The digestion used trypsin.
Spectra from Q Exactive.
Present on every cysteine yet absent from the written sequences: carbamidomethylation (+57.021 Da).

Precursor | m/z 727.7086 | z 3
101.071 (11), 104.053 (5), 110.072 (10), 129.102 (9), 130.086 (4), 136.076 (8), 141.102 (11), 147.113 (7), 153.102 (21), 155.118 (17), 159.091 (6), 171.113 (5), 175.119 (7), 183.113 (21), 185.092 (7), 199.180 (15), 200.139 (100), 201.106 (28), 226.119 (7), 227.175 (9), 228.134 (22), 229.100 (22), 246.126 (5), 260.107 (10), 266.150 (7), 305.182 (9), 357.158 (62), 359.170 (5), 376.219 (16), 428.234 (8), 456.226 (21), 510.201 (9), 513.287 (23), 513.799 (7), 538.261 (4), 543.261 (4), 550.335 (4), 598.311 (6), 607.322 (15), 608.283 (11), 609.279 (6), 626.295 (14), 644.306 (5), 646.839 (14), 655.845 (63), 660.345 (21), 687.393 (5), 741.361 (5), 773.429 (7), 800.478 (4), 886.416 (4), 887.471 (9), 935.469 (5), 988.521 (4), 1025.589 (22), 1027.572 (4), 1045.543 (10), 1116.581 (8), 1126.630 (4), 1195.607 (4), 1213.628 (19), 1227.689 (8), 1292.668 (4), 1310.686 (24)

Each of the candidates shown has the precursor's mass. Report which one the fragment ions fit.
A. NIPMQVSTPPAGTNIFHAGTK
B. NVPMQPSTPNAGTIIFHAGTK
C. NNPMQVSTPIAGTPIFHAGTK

Option A, NIPMQVSTPPAGTNIFHAGTK. The counts of b and y ions that match are 15 for A, 6 for B and 6 for C.

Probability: 99%
Peak identities:
ion	m/z
y1	147.113
y3	305.182
y4	376.219
y6	660.345
y7	773.429
y8	887.471
y9	988.521
y10	1045.543
y11	1116.581
y12	1213.628
y12++	607.322
y13	1310.686
y13++	655.845
b2	228.134
b4	456.226
y1-H2O	129.102
y1-NH3	130.086
y12-H2O++	598.311
y13-H2O	1292.668
y13-H2O++	646.839
a2	200.139
a4	428.234
internal-PM-CO	201.106
internal-PAG	226.119
internal-PM	229.100
internal-MQ	260.107
internal-PPA	266.150
internal-PMQ	357.158
internal-PPAGTN	538.261
internal-PMQVS	543.261
internal-PMQVST	644.306
imm(Q)	101.071
imm(M)	104.053
imm(H)	110.072